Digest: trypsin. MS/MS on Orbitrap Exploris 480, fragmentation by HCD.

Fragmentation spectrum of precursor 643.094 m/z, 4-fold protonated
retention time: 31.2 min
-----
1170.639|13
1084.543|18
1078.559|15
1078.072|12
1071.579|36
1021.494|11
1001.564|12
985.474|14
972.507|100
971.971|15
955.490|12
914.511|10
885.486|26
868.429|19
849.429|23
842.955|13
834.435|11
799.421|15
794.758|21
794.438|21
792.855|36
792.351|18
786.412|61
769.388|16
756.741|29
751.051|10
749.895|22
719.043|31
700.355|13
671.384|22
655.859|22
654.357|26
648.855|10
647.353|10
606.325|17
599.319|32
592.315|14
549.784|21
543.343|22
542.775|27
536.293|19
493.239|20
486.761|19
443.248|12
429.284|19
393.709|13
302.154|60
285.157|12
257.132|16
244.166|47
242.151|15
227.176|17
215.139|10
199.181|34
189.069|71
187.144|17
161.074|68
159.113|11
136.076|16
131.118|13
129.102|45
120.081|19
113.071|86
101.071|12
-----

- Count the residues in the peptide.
  A total of 23 residues.

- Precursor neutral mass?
  Evaluating 4 × (m/z − 1.00728) gives 2568.347 Da.

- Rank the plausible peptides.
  {"GMLLTDIKHNFEVVSVDQNGKPK": "firm"}

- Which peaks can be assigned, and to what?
  972.507 -> y9, 189.069 -> b2, 161.074 -> a2, 786.412 -> y7, 302.154 -> b3, 244.166 -> y2, 129.102 -> y1-H2O, 1071.579 -> y10, 199.181 -> internal-LL-CO, 719.043 -> y19³⁺, 756.741 -> y20³⁺, 654.357 -> y6-NH3, 885.486 -> y8, 849.429 -> y15²⁺, 749.895 -> b13²⁺, 671.384 -> y6, 794.438 -> y21³⁺, 536.293 -> y10²⁺, 486.761 -> y9²⁺, 429.284 -> y4, 120.081 -> F immonium, 227.176 -> internal-LL, 187.144 -> internal-LT-CO, 769.388 -> y7-NH3, 799.421 -> b14²⁺, 700.355 -> b12²⁺, 842.955 -> b15²⁺, 393.709 -> y7²⁺, 1170.639 -> y11, 1078.072 -> y19²⁺, 101.071 -> Q immonium, 443.248 -> y8²⁺, 955.490 -> y9-NH3, 834.435 -> b15-NH3²⁺, 215.139 -> internal-LT

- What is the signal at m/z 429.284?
  m/z 429.284 is due to y4, that is, the last 4 residues (GKPK), charge 1+.

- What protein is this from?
  Alpha-2-macroglobulin domain protein (Celly_1124, F0RFK4, Cellulophaga lytica), residues 851 to 873.